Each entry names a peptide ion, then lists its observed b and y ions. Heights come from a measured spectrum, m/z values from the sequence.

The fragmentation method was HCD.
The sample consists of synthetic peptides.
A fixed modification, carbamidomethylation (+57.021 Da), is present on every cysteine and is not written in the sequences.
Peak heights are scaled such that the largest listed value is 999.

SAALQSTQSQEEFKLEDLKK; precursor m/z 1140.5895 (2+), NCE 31
147.113 : 80 "y1"
159.076 : 220 "b2"
230.114 : 999 "b3"
275.208 : 200 "y2"
343.198 : 380 "b4"
388.292 : 240 "y3"
471.256 : 150 "b5"
503.319 : 190 "y4"
558.288 : 100 "b6"
632.361 : 160 "y5"
745.445 : 250 "y6"
787.394 : 50 "b8"
861.949 : 60 "y14²⁺"
873.540 : 170 "y7"
905.465 : 110 "y15²⁺"
969.494 : 130 "y16²⁺"
1020.609 : 150 "y8"
1026.036 : 150 "y17²⁺"
1061.555 : 90 "y18²⁺"
1067.537 : 50 "b19²⁺"
1149.651 : 120 "y9"
1278.694 : 100 "y10"
1406.753 : 90 "y11"
1493.785 : 290 "y12"
1535.734 : 40 "b14"
1621.843 : 120 "y13"
1648.818 : 40 "b15"
1722.891 : 140 "y14"
1809.923 : 230 "y15"
1892.887 : 90 "b17"
1937.981 : 30 "y16"

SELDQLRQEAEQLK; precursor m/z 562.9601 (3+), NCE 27
147.113 : 20 "y1"
217.082 : 290 "b2"
260.197 : 10 "y2"
330.166 : 20 "b3"
501.272 : 60 "y8²⁺"
557.814 : 70 "y9²⁺"
588.335 : 20 "y5"
621.844 : 120 "y10²⁺"
679.357 : 390 "y11²⁺"
735.899 : 999 "y12²⁺"
800.420 : 40 "y13²⁺"
845.436 : 10 "y7"

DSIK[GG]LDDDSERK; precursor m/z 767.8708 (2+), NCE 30
147.113 : 30 "y1"
203.066 : 70 "b2"
303.214 : 100 "y2"
316.150 : 40 "b3"
519.289 : 190 "y4"
558.288 : 170 "b4"
610.299 : 719 "y9²⁺"
634.315 : 210 "y5"
666.841 : 260 "y10²⁺"
671.372 : 70 "b5"
710.357 : 210 "y11²⁺"
749.342 : 280 "y6"
786.399 : 50 "b6"
864.369 : 709 "y7"
977.453 : 999 "y8"
1219.591 : 360 "y9"

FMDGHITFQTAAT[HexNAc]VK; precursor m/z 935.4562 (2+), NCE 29
147.113 : 290 "y1"
246.181 : 220 "y2"
588.224 : 919 "b5"
589.769 : 60 "b10²⁺"
625.287 : 70 "b11²⁺"
701.308 : 999 "b6"
802.355 : 260 "b7"
921.489 : 50 "y7"
949.424 : 80 "b8"
1068.557 : 150 "y8"
1077.482 : 180 "b9"
1169.605 : 310 "y9"
1178.530 : 60 "b10"
1249.567 : 190 "b11"
1282.689 : 60 "y10"
1320.604 : 240 "b12"

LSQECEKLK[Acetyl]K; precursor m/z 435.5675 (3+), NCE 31
147.113 : 779 "y1"
201.123 : 160 "b2"
317.218 : 759 "y2"
424.239 : 330 "y6²⁺"
430.302 : 150 "y3"
488.760 : 130 "y7²⁺"
552.790 : 80 "y8²⁺"
558.397 : 120 "y4"
596.306 : 999 "y9²⁺"
687.440 : 90 "y5"
847.471 : 350 "y6"
976.513 : 539 "y7"

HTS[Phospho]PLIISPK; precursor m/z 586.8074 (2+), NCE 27
147.113 : 130 "y1"
239.114 : 180 "b2"
244.166 : 999 "y2"
331.198 : 260 "y3"
406.112 : 110 "b3"
444.282 : 110 "y4"
465.228 : 30 "b8²⁺"
616.249 : 50 "b5"
729.333 : 110 "b6"
767.503 : 320 "y7"
842.417 : 100 "b7"
934.501 : 90 "y8"
1035.549 : 110 "y9"

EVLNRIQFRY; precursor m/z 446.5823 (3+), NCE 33
182.081 : 60 "y1"
229.118 : 40 "b2"
338.182 : 20 "y2"
441.751 : 110 "y6²⁺"
485.251 : 90 "y3"
498.772 : 829 "y7²⁺"
555.314 : 999 "y8²⁺"
604.849 : 70 "y9²⁺"
613.309 : 130 "y4"
726.393 : 80 "y5"

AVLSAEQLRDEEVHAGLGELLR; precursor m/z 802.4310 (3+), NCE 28
171.113 : 410 "b2"
175.119 : 260 "y1"
284.197 : 210 "b3"
288.203 : 140 "y2"
401.287 : 70 "y3"
483.280 : 529 "y9²⁺"
532.814 : 210 "y10²⁺"
571.309 : 50 "b6"
587.351 : 180 "y5"
661.857 : 130 "y12²⁺"
671.336 : 160 "b12²⁺"
700.435 : 60 "y6"
757.457 : 649 "y7"
789.400 : 629 "b14²⁺"
797.421 : 150 "y14²⁺"
824.918 : 270 "b15²⁺"
828.494 : 899 "y8"
853.429 : 130 "b16²⁺"
853.963 : 130 "y15²⁺"
909.971 : 130 "b17²⁺"
917.992 : 220 "y16²⁺"
938.482 : 70 "b18²⁺"
965.553 : 340 "y9"
982.513 : 290 "y17²⁺"
1003.003 : 60 "b19²⁺"
1018.032 : 400 "y18²⁺"
1059.545 : 180 "b20²⁺"
1061.548 : 999 "y19²⁺"
1083.579 : 70 "b10"
1118.090 : 739 "y20²⁺"
1341.664 : 270 "b12"
1440.733 : 460 "b13"

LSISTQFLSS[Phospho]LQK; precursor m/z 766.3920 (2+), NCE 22
147.113 : 310 "y1"
201.123 : 200 "b2"
275.171 : 200 "y2"
314.207 : 140 "b3"
388.255 : 110 "y3"
401.239 : 200 "b4"
555.254 : 340 "y4"
630.346 : 270 "b6"
642.286 : 589 "y5"
666.334 : 719 "y11²⁺"
709.850 : 130 "y12²⁺"
755.370 : 529 "y6"
777.414 : 230 "b7"
890.498 : 160 "b8"
902.438 : 799 "y7"
1030.497 : 200 "y8"
1131.545 : 480 "y9"
1218.577 : 999 "y10"
1331.661 : 120 "y11"

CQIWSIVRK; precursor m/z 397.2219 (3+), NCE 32
147.113 : 80 "y1"
201.645 : 30 "y3²⁺"
258.187 : 70 "y4²⁺"
289.096 : 799 "b2"
301.703 : 80 "y5²⁺"
303.214 : 180 "y2"
394.742 : 110 "y6²⁺"
402.181 : 360 "b3"
402.282 : 999 "y3"
451.285 : 20 "y7²⁺"
515.366 : 440 "y4"
588.260 : 30 "b4"
602.398 : 819 "y5"
675.292 : 50 "b5"
788.478 : 190 "y6"